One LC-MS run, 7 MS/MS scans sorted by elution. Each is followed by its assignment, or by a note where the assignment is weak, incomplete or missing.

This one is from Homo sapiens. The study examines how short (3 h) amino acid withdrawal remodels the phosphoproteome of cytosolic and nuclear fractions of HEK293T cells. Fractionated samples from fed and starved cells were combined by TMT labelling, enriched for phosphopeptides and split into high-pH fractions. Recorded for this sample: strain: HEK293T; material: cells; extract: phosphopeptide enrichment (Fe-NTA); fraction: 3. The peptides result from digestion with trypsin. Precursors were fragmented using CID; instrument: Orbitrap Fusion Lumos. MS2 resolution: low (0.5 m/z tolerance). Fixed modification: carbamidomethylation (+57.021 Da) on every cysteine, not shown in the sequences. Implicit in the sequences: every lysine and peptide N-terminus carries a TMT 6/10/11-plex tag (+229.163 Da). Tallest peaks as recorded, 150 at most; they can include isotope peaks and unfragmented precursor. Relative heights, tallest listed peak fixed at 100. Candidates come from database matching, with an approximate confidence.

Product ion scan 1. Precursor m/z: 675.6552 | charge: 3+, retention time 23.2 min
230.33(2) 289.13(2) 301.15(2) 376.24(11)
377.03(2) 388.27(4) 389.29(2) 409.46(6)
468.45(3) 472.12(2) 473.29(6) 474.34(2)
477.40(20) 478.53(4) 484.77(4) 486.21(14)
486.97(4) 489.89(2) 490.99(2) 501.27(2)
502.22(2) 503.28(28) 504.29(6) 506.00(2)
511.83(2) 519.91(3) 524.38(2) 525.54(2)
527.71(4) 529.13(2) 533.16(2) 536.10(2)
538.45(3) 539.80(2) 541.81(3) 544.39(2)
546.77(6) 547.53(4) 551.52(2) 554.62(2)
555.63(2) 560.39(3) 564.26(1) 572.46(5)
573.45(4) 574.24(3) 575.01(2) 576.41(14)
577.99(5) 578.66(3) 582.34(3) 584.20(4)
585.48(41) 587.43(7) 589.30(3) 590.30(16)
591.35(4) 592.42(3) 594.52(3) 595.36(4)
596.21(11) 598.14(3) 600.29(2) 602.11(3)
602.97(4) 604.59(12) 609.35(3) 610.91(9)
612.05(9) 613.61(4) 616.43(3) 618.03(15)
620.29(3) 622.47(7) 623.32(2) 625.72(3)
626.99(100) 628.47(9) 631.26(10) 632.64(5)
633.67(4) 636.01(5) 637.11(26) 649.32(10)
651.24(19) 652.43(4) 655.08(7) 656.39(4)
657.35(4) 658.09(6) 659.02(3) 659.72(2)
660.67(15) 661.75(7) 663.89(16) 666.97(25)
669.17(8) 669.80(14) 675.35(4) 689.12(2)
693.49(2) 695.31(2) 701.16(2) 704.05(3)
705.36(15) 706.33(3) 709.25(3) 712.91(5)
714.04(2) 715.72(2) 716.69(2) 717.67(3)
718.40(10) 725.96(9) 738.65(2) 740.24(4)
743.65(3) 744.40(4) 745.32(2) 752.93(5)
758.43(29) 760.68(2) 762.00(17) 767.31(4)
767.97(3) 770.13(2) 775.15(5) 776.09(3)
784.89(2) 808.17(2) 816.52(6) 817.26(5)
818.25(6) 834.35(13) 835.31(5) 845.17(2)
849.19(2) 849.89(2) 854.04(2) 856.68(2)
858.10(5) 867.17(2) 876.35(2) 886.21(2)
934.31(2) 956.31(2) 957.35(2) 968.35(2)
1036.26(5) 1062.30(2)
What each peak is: 376.24 is y1 +K, 477.40 is y2 +T, 590.30 is y3 +L, 705.36 is y4 +D, 834.35 is y5 +E, 762.00 is y11^2+, 388.27 is b2 +AS, 503.28 is b3 +N(+0.98), 596.21 is b9^2+, 660.67 is b10^2+ +E, 718.40 is b11^2+ +D, 626.99 is y9-98^2+, 666.97 is y9-18^2+, 758.43 is b6-18, 725.96 is b12-98^2+, 486.21 is b3-17 or y6^2+, 478.53 is y2 isotope, 504.29 is b3 isotope, 591.35 is y3 isotope, 706.33 is y4 isotope, 835.31 is y5 isotope
Candidates, best first:
1. ASN(+0.98)GDTPT(+79.97)HEDLTK 85%

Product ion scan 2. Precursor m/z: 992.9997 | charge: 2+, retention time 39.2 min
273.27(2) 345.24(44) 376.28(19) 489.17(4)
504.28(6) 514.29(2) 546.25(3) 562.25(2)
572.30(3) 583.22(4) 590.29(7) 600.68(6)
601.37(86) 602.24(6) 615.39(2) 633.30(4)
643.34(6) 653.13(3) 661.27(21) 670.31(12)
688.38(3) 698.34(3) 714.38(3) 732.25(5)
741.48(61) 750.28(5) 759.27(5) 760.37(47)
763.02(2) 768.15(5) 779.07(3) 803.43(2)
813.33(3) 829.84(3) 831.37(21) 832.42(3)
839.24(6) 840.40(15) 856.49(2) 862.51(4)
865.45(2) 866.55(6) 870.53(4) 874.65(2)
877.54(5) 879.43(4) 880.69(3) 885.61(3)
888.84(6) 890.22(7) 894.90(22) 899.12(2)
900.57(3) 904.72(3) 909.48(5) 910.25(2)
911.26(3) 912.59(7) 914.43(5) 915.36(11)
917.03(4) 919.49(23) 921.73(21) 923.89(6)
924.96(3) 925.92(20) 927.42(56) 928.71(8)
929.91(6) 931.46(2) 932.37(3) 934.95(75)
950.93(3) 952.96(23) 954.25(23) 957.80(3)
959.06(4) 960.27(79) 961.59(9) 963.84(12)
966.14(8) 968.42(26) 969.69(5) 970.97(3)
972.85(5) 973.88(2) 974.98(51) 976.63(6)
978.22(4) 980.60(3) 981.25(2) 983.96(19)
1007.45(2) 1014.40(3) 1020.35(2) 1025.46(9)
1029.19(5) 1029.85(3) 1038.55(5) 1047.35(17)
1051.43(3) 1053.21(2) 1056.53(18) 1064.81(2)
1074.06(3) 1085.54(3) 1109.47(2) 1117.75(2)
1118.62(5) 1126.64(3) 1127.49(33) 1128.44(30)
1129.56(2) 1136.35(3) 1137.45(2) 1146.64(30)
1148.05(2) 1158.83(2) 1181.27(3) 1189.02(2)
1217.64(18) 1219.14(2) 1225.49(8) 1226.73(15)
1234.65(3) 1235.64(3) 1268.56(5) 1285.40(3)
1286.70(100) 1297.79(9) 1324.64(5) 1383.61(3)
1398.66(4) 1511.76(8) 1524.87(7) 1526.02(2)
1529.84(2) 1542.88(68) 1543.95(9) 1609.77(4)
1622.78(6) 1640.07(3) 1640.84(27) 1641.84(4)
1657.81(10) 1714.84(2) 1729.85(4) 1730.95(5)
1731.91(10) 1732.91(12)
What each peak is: 376.28 is y1 +K, 504.28 is y2 +Q, 601.37 is y3 +P, 688.38 is y4 +S, 1025.46 is y7 +S(+79.97)VA, 1225.49 is y9 +AE, 1324.64 is y10 +V, 1640.84 is y14, 345.24 is b1 +N(+0.98), 489.17 is b3 +GS, 590.29 is b4 +T, 661.27 is b5 +A, 760.37 is b6 +V, 831.37 is b7 +A, 960.27 is b8 +E, 1127.49 is b9 +S(+79.97), 1609.77 is b14, 670.31 is y4-18, 741.48 is y5-18, 840.40 is y6-18, 927.42 is y7-98, 1007.45 is y7-18, 1056.53 is y8-98, 1226.73 is y10-98, 1297.79 is y11-98, 1542.88 is y14-98, 1622.78 is y14-18, 572.30 is b4-18, 643.34 is b5-18, 813.33 is b7-18, 1109.47 is b9-18, 1286.70 is b12-98, 1383.61 is b13-98, 1511.76 is b14-98, 562.25 is a4, 633.30 is a5, 803.43 is a7, 983.96 is parent-18^2+, 602.24 is y3 isotope, 832.42 is b7 isotope, 1128.44 is b9 isotope, 1543.95 is y14-98 isotope, 1641.84 is y14 isotope
Candidates, best first:
1. N(+0.98)GSTAVAES(+79.97)VASPQK 75%

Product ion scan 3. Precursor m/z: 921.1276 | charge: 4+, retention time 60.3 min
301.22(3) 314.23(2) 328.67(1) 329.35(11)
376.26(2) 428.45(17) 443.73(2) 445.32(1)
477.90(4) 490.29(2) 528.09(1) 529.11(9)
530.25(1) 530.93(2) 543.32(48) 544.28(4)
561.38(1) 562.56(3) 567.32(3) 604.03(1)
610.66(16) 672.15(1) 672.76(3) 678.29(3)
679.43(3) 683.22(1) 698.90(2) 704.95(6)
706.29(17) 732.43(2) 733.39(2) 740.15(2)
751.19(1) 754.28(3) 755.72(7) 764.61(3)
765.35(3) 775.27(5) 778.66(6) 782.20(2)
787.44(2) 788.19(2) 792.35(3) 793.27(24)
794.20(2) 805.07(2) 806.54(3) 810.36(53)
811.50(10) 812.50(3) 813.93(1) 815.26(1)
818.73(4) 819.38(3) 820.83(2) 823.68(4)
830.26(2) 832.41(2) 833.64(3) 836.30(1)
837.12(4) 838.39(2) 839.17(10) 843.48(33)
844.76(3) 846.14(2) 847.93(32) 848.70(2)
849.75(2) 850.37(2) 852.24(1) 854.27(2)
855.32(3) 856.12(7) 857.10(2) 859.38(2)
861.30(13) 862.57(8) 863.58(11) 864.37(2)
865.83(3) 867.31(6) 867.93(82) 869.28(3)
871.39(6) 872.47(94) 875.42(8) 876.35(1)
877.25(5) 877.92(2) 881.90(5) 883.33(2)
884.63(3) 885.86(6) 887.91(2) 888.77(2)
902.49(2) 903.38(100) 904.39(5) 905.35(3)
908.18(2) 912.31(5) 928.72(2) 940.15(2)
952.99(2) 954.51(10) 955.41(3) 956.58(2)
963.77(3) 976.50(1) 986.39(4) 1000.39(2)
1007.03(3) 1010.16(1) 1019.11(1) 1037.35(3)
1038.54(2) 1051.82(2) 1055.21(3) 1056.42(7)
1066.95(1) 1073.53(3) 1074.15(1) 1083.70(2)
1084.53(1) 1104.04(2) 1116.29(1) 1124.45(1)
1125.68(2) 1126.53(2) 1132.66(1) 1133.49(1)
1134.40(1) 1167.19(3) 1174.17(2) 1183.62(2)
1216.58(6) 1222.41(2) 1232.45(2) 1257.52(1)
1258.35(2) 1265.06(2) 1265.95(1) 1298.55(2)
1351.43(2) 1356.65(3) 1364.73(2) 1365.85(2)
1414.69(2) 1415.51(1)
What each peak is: 428.45 is y5^2+, 610.66 is y9^2+, 1356.65 is y10 +H, 329.35 is b1 +V, 529.11 is b3 +AE, 754.28 is b6 +PGA, 883.33 is b7 +E, 839.17 is b14^2+, 903.38 is b15^2+ +E, 706.29 is y16-18^3+, 301.22 is a1, 954.51 is y6 or b8, 530.25 is b3 isotope
Candidates, best first:
1. VAEPGAEATS(+79.97)S(+79.97)TGEES(+79.97)GS(+79.97)EHPPAVPMHNK 20%
2. VAEPGAEATS(+79.97)S(+79.97)T(+79.97)GEESGS(+79.97)EHPPAVPMHNK 20%
3. VAEPGAEATS(+79.97)ST(+79.97)GEES(+79.97)GS(+79.97)EHPPAVPMHNK 5%
4. VAEPGAEATS(+79.97)S(+79.97)T(+79.97)GEES(+79.97)GSEHPPAVPMHNK 5%

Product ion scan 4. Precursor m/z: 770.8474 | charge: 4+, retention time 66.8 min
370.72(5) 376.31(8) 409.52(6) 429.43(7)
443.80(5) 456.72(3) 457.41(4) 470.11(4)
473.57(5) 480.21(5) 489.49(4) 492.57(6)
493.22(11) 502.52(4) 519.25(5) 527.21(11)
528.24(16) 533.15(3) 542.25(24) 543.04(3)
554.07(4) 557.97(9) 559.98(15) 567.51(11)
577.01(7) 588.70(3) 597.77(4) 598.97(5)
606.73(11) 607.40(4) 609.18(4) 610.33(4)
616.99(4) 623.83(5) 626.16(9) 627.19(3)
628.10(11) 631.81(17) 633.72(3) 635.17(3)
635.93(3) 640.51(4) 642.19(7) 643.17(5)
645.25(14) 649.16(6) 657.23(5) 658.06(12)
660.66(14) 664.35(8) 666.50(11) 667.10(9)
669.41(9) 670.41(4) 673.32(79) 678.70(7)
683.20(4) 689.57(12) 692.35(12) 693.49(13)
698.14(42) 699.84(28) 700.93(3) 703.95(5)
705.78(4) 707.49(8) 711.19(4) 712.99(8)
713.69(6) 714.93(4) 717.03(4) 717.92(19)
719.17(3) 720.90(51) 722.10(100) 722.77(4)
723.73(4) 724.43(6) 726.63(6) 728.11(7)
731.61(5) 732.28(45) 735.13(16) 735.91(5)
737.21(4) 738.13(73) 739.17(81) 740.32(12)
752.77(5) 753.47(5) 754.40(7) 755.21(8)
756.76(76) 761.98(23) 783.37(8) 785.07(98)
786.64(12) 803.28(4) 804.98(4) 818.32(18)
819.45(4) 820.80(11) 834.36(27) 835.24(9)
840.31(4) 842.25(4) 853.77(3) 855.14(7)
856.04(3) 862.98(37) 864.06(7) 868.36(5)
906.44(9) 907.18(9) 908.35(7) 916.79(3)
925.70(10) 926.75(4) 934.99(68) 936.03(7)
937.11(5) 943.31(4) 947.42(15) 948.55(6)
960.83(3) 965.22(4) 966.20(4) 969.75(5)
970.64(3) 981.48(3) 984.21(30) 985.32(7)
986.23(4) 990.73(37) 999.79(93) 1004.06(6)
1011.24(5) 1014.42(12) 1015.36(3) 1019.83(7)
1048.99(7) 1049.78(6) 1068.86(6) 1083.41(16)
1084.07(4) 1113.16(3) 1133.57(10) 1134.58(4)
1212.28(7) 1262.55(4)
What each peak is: 628.10 is y11^2+, 692.35 is y12^2+ +E, 720.90 is y13^2+ +G, 785.07 is y15^2+ +GA, 834.36 is y16^2+ +V, 862.98 is y17^2+ +G, 906.44 is y18^2+ +S, 934.99 is y19^2+ +G, 999.79 is y20^2+ +E, 699.84 is y21^3+ +V, 626.16 is b4, 683.20 is b5 +G, 984.21 is b8 +GDE, 1083.41 is b9 +V, 820.80 is b16^2+, 528.24 is b4-98, 756.76 is b14^2+ or y14^2+, 627.19 is b4 isotope
Candidates, best first:
1. S(+79.97)GGDGGDEVEGSGVGAGEGETVQHFPLAR 99%

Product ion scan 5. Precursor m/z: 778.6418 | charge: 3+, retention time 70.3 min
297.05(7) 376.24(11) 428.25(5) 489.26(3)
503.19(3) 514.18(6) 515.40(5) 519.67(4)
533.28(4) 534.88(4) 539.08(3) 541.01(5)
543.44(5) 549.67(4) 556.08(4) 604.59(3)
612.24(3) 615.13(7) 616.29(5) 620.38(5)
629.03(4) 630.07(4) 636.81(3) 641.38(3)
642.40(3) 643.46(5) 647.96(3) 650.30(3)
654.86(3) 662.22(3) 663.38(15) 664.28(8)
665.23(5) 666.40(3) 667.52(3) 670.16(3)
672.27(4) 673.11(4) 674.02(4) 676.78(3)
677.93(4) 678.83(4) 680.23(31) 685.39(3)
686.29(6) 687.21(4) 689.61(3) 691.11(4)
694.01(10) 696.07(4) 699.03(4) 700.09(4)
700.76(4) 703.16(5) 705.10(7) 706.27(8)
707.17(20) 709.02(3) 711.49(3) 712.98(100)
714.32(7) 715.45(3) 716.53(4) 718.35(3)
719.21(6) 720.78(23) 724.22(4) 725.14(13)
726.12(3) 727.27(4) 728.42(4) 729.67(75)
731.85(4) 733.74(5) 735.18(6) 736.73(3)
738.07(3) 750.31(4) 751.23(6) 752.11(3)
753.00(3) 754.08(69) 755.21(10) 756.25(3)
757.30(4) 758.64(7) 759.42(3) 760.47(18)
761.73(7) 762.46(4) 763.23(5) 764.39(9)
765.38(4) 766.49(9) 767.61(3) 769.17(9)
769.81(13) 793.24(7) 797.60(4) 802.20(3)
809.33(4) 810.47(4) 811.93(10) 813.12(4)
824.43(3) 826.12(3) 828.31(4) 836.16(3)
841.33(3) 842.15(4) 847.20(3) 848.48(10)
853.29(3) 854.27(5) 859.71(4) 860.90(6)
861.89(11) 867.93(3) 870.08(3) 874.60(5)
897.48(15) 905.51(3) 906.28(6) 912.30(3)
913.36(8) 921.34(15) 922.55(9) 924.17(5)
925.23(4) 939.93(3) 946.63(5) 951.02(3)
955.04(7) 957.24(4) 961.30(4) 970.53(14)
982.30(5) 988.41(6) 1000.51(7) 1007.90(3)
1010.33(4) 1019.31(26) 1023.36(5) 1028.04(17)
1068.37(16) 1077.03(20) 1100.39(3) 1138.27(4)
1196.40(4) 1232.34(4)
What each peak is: 297.05 is y2 +DY, 612.24 is y5 +ADE, 727.27 is y6 +D, 1138.27 is y9 +ES(+79.97)D, 428.25 is b2 +VV, 921.34 is b6, 663.38 is b9^2+ +FQE, 861.89 is b12^2+ +S(+79.97)DD, 897.48 is b13^2+ +A, 1019.31 is b15^2+ +DE, 1077.03 is b16^2+ +D, 848.48 is b13-98^2+, 970.53 is b15-98^2+, 1028.04 is b16-98^2+
Candidates, best first:
1. VVDYSQFQES(+79.97)DDADEDY 90%

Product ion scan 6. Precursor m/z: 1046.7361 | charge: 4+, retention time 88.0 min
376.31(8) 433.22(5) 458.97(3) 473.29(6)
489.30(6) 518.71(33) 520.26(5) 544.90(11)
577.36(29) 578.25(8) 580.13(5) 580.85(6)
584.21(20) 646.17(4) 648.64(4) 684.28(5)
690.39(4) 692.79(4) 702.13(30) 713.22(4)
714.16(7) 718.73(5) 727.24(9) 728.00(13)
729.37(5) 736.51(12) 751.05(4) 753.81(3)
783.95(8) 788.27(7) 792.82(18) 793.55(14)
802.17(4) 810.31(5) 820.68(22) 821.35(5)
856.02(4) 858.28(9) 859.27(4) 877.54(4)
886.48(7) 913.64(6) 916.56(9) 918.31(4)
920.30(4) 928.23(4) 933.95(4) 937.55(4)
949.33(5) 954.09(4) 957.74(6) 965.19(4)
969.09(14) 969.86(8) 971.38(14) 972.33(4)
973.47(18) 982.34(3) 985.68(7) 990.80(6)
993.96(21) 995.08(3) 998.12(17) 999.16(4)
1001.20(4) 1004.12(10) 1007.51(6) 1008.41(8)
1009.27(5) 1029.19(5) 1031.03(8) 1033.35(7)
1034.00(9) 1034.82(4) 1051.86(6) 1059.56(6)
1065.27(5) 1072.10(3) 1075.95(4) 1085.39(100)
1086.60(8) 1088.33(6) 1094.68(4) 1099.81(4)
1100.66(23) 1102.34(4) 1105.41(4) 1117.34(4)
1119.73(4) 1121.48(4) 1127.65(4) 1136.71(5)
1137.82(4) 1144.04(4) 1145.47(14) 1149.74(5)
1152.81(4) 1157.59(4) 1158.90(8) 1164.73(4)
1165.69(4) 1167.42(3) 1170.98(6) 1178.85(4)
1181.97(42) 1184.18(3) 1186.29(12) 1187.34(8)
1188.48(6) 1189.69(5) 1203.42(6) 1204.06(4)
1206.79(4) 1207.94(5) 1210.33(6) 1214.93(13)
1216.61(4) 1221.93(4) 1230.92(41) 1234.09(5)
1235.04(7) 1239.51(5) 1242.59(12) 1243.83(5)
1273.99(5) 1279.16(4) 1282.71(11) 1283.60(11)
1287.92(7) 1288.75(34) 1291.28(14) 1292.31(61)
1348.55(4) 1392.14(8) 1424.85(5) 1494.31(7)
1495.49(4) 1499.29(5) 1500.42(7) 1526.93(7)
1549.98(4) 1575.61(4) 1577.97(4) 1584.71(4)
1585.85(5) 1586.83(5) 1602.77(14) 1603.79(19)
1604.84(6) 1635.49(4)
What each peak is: 376.31 is y1 +K, 433.22 is y2 +G, 520.26 is y3 +S, 577.36 is y4 +G, 690.39 is y5 +L, 916.56 is y7 +PE, 973.47 is y8 +G, 544.90 is y9^2+ +N(+0.98), 1288.75 is y11 +EA, 729.37 is b4, 858.28 is b5 +E, 971.38 is b6 +L, 702.13 is b10^2+, 1602.77 is b12 +SL, 993.96 is y18-98^2+, 1034.00 is y18-18^2+, 1242.59 is y23-98^2+, 1282.71 is y23-18^2+, 578.25 is y4 isotope, 859.27 is b5 isotope, 972.33 is b6 isotope
Candidates, best first:
1. IEEQELSENTSLPAEEANGS(+79.97)LSEEEAN(+0.98)GPELGSGK 40%
2. IEEQELSENTSLPAEEAN(+0.98)GS(+79.97)LSEEEANGPELGSGK 25%
3. IEEQELSEN(+0.98)TSLPAEEANGS(+79.97)LSEEEANGPELGSGK 20%

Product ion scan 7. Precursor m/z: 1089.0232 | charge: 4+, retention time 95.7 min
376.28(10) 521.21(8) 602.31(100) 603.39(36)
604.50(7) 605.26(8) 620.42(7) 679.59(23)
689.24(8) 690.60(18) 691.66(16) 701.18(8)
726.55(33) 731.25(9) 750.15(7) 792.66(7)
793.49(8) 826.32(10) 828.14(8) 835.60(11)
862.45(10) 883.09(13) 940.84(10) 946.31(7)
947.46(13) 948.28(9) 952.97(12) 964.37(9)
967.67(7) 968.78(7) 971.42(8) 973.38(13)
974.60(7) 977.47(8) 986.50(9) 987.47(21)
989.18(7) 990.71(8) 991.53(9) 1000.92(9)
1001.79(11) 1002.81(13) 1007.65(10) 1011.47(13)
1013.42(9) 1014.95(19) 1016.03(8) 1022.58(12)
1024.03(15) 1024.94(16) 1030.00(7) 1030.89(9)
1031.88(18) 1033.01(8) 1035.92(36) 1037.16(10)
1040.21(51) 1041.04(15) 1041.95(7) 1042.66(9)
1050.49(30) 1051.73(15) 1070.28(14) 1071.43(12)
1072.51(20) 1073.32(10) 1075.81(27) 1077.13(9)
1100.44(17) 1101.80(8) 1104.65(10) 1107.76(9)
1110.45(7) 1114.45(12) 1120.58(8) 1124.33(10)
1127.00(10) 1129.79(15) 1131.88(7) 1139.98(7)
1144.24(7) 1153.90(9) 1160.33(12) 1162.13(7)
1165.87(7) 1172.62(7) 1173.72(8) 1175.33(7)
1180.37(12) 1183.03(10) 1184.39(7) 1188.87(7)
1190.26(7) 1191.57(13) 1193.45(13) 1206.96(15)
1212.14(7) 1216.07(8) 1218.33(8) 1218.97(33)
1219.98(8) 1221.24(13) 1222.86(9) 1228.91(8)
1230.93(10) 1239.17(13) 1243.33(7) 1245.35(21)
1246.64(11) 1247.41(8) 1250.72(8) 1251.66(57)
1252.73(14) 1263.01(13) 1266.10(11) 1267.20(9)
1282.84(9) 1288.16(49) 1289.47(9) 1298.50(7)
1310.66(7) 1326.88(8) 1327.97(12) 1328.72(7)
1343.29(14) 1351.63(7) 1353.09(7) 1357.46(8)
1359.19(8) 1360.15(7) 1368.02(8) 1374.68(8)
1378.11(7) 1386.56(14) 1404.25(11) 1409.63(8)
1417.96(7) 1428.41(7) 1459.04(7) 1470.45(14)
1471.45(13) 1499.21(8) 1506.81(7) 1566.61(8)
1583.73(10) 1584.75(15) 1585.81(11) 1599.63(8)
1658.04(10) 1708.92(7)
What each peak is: 376.28 is y1 +K, 602.31 is y3 +PE, 1040.21 is y7, 971.42 is b7, 1100.44 is b8 +E, 1357.46 is b10 +QE, 1583.73 is b12 +LL, 1030.00 is b17^2+, 603.39 is y3 isotope, 1041.04 is y7 isotope
Candidates, best first:
1. QQGLEDAEQELLSDDASSVSQIQSQTQS(+79.97)PQNVPEK at M+1 40%
2. QQGLEDAEQELLSDDASSVSQIQS(+79.97)QTQSPQNVPEK at M+1 10%
3. QQGLEDAEQELLSDDASSVS(+79.97)QIQSQTQSPQNVPEK at M+1 10%
4. QQGLEDAEQELLSDDAS(+79.97)SVSQIQSQTQSPQNVPEK at M+1 10%